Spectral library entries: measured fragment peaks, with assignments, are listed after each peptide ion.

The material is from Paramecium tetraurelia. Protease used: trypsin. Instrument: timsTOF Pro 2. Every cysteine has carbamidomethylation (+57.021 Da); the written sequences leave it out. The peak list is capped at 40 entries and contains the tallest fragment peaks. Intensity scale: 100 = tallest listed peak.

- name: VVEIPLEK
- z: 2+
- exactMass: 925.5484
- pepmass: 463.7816
m/z        int        annotation
--------------------------------
67.882     39
70.066     14         Imm-P
72.081     100        Imm-V
77.819     3
84.081     8          Imm-K-NH3
86.097     90         Imm-L/I
88.040     4
101.072    4
120.081    18
129.102    18         y1-H2O
136.075    8
143.080    4
147.112    7          y1
157.134    4
167.055    5
171.148    88         a2
175.118    4
183.147    5          int(IP-CO)
198.884    4
199.143    27         b2
201.123    9          int(VE-CO)
211.143    6          int(IP)
221.351    5
229.117    16         int(VE)
234.143    4
276.154    5          y2
308.657    4
340.186    20         int(EIP)
360.028    11
361.024    6
486.289    89         y4
728.419    39         y6
773.989    7
Certainty: 90%

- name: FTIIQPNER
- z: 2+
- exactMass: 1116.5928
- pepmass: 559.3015
m/z        int        annotation
--------------------------------
84.044     7          Imm-E-H2O
84.081     6
86.097     100        Imm-L/I
101.071    7          Imm-Q
120.081    25         Imm-F
129.102    10
130.086    5
136.075    6
147.112    10
157.133    64
173.128    6
175.118    8          y1
176.106    14
185.128    37
187.143    6          int(TI-CO)
190.053    5
199.180    12
201.123    8
215.138    5          int(TI)
221.128    18         a2
231.112    17         b2-H2O
242.148    7          int(IQ)
244.092    5          int(NE)
246.180    6
249.122    19         b2
289.187    4
344.195    27         b3-H2O
376.218    10
498.229    6          y4-NH3
515.255    65         y4
625.301    7          y5-H2O
626.287    9          y5-NH3
643.312    43         y5
732.389    23
756.396    64         y6
819.416    52
869.482    39         y7
932.504    26
970.525    7          y8
1086.500   4
Certainty: 99%

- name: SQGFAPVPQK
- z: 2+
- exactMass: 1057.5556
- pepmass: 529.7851
m/z        int        annotation
--------------------------------
84.045     5          Imm-Q-NH3
84.081     5          Imm-K-NH3
85.768     4
86.097     13
98.994     3
105.066    40
120.080    3          Imm-F
124.299    4
129.102    7          y1-H2O
147.112    6          y1
181.060    14
181.116    4
216.097    44         b2
222.103    4
226.118    13         int(PQ)
273.117    13         b3
354.209    4          y3-H2O
372.222    100        y3
405.755    4
533.164    4
558.844    4
568.341    28         y5
639.385    15         y6
733.014    5
778.390    5
811.667    6
843.467    48         y8
Certainty: 99%